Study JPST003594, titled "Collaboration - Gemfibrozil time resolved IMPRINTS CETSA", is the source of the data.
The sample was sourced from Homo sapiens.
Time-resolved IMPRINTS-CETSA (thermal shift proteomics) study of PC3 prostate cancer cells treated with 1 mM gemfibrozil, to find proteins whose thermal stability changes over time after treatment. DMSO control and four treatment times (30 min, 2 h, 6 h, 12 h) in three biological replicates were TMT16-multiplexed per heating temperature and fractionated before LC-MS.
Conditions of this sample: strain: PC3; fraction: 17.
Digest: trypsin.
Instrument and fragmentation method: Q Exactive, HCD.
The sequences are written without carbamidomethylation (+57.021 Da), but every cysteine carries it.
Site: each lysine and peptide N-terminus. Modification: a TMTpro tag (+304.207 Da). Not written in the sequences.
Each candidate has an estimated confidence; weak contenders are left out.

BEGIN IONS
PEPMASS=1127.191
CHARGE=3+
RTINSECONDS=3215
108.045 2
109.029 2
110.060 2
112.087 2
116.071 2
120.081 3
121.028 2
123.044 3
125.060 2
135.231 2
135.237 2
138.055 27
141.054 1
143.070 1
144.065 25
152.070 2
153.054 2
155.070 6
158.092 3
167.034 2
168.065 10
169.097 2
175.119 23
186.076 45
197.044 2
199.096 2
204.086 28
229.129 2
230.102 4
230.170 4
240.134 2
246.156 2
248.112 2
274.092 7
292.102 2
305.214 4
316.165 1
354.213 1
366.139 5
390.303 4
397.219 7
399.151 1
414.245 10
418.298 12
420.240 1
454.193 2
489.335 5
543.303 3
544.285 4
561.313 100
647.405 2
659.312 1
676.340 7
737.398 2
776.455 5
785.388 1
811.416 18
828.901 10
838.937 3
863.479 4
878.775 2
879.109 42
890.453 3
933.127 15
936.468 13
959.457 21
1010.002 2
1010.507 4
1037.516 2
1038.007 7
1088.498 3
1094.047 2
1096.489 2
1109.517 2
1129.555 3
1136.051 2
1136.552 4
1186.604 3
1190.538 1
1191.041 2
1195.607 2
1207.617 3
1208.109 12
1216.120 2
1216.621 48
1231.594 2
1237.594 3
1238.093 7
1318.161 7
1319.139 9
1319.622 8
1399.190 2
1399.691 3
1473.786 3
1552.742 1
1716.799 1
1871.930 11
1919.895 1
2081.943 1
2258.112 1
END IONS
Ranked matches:
#1 LAGTESPVREEPGEDFPAAR with O-linked sugar of composition HexNAc1Hex1NeuAc2 (+947.323 Da) (unlocalised) (prob. 90%)
Measured neutral mass: 3378.551 Da
Ion assignments: immonium R-NH3 112.087, immonium F 120.081, ox HexNAc fragment 138.055, ox HexNAc fragment 144.065, y1-NH3 158.092, ox HexNAc-2H2O 168.065, int. PA 169.097, y1 175.119, ox HexNAc-H2O 186.076, ox HexNAc 204.086, y2-NH3 229.129, int. PAA 240.134, y2 246.156, ox NeuAc-H2O 274.092, ox NeuAc 292.102, intact tag 305.214, int. FPA 316.165, ox HexHexNAc 366.139, a1 390.303, y4-NH3 397.219, int. PGED 399.151, y4 414.245, b1 418.298, b2 489.335, y5-NH3 544.285, y5 561.313, b4 647.405, y6-NH3 659.312, y6 676.340, b11++ 737.398, y14++ 785.388, Y0+++ 811.416, y15++ 828.901, b6 863.479, Y1+++ 879.109, b15++ 936.468, y9 959.457, b16++ 1010.002, b16++ iso1 1010.507, y10 1088.498, b18++ 1094.047, b19++ 1129.555, Y0++ 1216.621, Y1++ 1318.161, b11 1473.786, y14-NH3 1552.742, b15 1871.930, b19 2258.112